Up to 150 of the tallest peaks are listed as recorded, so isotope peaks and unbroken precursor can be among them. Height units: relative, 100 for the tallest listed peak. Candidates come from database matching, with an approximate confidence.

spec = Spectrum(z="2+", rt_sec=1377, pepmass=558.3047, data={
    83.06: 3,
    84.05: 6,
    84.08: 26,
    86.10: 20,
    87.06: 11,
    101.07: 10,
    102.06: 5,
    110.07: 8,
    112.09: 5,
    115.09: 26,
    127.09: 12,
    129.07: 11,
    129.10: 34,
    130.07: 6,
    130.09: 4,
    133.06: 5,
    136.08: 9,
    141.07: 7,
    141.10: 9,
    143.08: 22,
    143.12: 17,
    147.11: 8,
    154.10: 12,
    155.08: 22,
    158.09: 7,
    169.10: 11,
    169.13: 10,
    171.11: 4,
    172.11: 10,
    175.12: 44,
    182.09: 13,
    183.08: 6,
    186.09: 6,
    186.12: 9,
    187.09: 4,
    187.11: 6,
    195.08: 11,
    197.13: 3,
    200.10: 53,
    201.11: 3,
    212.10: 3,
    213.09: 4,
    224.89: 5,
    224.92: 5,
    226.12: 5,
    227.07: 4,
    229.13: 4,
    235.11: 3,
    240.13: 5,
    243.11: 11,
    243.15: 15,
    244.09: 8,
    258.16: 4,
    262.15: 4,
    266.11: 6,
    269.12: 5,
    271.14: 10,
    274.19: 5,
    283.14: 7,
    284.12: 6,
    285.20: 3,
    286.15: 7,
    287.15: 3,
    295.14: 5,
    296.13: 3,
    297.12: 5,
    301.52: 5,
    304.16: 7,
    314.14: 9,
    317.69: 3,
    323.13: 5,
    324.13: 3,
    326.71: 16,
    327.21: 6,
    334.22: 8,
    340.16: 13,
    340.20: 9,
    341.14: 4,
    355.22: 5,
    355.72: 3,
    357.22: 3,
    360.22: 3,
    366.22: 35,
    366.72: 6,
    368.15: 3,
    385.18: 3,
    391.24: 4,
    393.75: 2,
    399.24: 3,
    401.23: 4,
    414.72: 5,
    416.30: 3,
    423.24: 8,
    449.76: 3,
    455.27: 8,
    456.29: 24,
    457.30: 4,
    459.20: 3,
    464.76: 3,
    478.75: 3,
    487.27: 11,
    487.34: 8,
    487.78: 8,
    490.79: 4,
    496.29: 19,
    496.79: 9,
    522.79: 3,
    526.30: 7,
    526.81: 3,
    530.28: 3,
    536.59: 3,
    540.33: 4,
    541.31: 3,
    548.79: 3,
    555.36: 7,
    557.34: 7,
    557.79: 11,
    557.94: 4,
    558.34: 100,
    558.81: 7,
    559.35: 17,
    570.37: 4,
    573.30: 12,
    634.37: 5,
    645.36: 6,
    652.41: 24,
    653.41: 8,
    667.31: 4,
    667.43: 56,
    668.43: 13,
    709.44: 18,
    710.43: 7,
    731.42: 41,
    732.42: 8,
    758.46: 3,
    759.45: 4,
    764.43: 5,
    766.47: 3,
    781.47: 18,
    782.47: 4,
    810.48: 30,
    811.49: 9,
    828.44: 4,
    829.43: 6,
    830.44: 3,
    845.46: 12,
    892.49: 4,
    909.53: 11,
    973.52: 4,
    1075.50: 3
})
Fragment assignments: 175.12 y1 +R, 416.30 y3 +LK, 487.34 y4 +A, 634.37 y5 +M(+15.99), 317.69 y5++, 731.42 y6 +P, 366.22 y6++, 845.46 y7 +N, 423.24 y7++, 973.52 y9 +GA, 487.27 y9++, 522.79 y10++ +A, 143.08 b2 +AA, 200.10 b3 +G, 271.14 b4 +A, 385.18 b5 +N, 158.09 y1-NH3, 570.37 y5-CH4SO, 667.43 y6-CH4SO, 334.22 y6-CH4SO++, 781.47 y7-CH4SO, 828.44 y7-NH3, 391.24 y7-CH4SO++, 414.72 y7-NH3++, 909.53 y9-CH4SO, 455.27 y9-CH4SO++, 478.75 y9-NH3++, 182.09 b3-H2O, 368.15 b5-NH3, 115.09 a2, 172.11 a3, 243.15 a4, 526.30 prec-CH4SO++, 243.11 internal-GAN, 283.14 internal-ANP, 314.14 internal-AGAN, 340.16 internal-GANP, 84.08 imm(K-NH3), 86.10 imm(L/I), 87.06 imm(N), 112.09 imm(R-NH3), 201.11 b3 iso1, 366.72 y6++ iso1, 526.81 prec-CH4SO++ iso1, 668.43 y6-CH4SO iso1, 732.42 y6 iso1, 782.47 y7-CH4SO iso1
Best candidate: AAGANPM(+15.99)ALKR [99%]
Mods: oxidation on M7; Calculated monoisotopic mass: 1114.5917 Da; Error: +2.8 ppm; Bond coverage: 9 of 10; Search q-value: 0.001; Protein: Chaperonin GroEL (groL, A0ABY6I7C9); Species: Streptomyces peucetius; Measured neutral mass: 1114.595 Da; Specificity: one end was not made by the enzyme; Residues whose order the peaks leave open: L9-K10

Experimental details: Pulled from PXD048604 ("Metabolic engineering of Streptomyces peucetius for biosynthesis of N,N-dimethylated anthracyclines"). Taxon: Streptomyces peucetius subsp. caesius. Biomass lysed in SDS buffer, chloroform-methanol precipitation, RapiGest, DTT/iodoacetamide, trypsin digestion, StageTip C18 desalting; nanoLC (HSS T3 C18) on Q Exactive HF, positive DDA, MaxQuant LFQ. The proteins underwent trypsin digestion. Fragmentation: HCD; instrument: Q Exactive HF.